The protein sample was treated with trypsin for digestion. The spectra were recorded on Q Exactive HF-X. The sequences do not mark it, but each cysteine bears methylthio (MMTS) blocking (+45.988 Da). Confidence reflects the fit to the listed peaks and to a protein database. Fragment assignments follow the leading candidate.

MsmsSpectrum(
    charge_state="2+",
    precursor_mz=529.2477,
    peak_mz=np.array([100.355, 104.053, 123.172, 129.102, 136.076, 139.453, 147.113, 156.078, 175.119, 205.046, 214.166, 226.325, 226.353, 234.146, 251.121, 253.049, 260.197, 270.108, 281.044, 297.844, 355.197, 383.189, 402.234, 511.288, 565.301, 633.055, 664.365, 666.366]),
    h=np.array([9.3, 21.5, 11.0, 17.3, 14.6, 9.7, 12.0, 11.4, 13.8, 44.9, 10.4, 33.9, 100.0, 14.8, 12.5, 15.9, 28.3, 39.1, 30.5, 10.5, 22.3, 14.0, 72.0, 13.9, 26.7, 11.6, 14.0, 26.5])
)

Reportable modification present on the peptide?
None.

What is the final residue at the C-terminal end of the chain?
It is lysine (K).

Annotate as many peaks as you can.
147.113: y1+ +K
234.146: y2+ +S
402.234: y4+ +PA
565.301: y5+ +Y
664.365: y6+ +V
281.044: b2+ +MC
129.102: y1-H2O+
253.049: a2+
104.053: immonium M
136.076: immonium Y

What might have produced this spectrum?
MCLVYPASK - high, 99%